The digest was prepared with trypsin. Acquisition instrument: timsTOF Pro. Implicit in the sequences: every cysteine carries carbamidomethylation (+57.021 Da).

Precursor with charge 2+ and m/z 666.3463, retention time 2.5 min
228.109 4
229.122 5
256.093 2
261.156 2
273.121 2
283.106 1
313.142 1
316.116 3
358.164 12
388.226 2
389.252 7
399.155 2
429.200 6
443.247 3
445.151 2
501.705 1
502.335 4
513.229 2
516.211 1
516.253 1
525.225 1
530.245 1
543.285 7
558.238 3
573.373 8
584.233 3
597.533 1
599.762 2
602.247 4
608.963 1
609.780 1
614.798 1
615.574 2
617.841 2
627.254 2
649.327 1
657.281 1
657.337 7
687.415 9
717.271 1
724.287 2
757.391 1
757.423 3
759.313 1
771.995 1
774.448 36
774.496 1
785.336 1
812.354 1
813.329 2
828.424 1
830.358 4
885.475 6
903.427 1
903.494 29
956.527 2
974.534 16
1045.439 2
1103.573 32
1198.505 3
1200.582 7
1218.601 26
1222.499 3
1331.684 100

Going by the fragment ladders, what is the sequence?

From precursor m/z 666.3463 and charge 2+, the neutral mass comes to 1330.678 Da.

In the y series, reading runs from the C-terminus and begins at water plus a proton (19.018):
y 261.156: +242.138 = a gap (could be E + L/I, or K + N, in either order)
y 389.252: +128.096 = K
y 502.335: +113.083 = L/I
y 573.373: +71.038 = A
y 687.415: +114.042 = N
y 774.448: +87.033 = S
y 903.494: +129.046 = E
y 974.534: +71.040 = A
y 1103.573: +129.039 = E
y 1218.601: +115.028 = D
Spacing between the final y ion and MH+: 113.08 = L/I

Here is the b series, read from the N-terminus and starting from a proton (1.007):
b2 229.122: +228.115 = a gap (could be D + L/I, or E + V, in either order)
b3 358.164: +129.042 = E
b4 429.200: +71.036 = A
b5 558.238: +129.038 = E
b7 759.313: +201.075 = a gap (could be N + S, in either order)
b8 830.358: +71.045 = A

Reading, N- to C-terminus: LDEAESNALK{242.138} (unresolved stretches are given as masses). L is written for L/I.

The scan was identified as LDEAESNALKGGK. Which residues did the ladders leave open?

The gap of 242.138 is GGK, calculated 242.138.
Whole peptide: calculated 1330.673 Da, measured 1330.678.

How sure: high
Matched peaks:
229.122: b2
261.156: y3
273.121: internal SNA
316.116: internal DEA
358.164: b3
389.252: y4
429.200: b4
443.247: y9-H2O^2
502.335: y5
530.245: a5
543.285: y11-H2O^2
558.238: b5
573.373: y6
657.337: p-H2O^2
687.415: y7
757.423: y8-NH3
759.313: b7
774.448: y8
812.354: b8-H2O
813.329: b8-NH3
830.358: b8
885.475: y9-H2O
903.494: y9
956.527: y10-H2O
974.534: y10
1103.573: y11
1200.582: y12-H2O
1218.601: y12
1331.684: p